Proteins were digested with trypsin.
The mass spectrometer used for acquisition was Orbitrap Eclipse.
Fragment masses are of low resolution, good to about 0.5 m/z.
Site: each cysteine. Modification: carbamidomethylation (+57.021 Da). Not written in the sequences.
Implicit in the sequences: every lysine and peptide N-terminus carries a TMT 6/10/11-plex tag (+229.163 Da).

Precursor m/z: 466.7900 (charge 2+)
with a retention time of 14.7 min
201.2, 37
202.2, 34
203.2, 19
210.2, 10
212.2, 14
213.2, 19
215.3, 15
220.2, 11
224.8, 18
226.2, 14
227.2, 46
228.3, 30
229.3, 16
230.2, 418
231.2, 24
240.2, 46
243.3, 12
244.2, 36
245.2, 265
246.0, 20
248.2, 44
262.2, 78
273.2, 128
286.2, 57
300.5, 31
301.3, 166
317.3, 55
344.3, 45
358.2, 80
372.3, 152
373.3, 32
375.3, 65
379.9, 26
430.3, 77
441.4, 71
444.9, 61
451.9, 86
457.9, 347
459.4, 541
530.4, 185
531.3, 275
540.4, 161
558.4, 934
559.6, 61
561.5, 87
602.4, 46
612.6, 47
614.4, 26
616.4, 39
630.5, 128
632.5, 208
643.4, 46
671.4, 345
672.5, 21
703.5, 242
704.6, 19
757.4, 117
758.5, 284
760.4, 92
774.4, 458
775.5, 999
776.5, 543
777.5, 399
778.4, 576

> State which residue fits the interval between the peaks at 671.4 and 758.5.
The two peaks differ by 87.1; this matches serine (S), residue mass 87.0.

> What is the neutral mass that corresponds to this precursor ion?
Taking the proton mass 1.00728 off the m/z and then multiplying by 2 gives 931.565 Da.

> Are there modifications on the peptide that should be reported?
Nope.

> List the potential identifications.
AASVISR (98%)

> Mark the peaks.
262.2 is y(2) | 375.3 is y(3) | 561.5 is y(5) | 632.5 is y(6) | 301.3 is b(1) | 372.3 is b(2) | 459.4 is b(3) | 558.4 is b(4) | 671.4 is b(5) | 758.5 is b(6) | 244.2 is y(2)-18 | 245.2 is y(2)-17 | 358.2 is y(3)-17 | 614.4 is y(6)-18 | 441.4 is b(3)-18 | 540.4 is b(4)-18 | 273.2 is a(1) | 344.3 is a(2) | 530.4 is a(4) | 457.9 is precursor-18(2+) | 373.3 is b(2) 13C | 559.6 is b(4) 13C | 672.5 is b(5) 13C

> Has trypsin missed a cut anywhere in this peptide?
No missed cleavages.

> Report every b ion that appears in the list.
b1, b2, b3, b4, b5 and b6.

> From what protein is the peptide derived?
Ribokinase (Rbks, Q8R1Q9), residues 140 to 146; the same sequence is also encoded elsewhere (other genes: 1).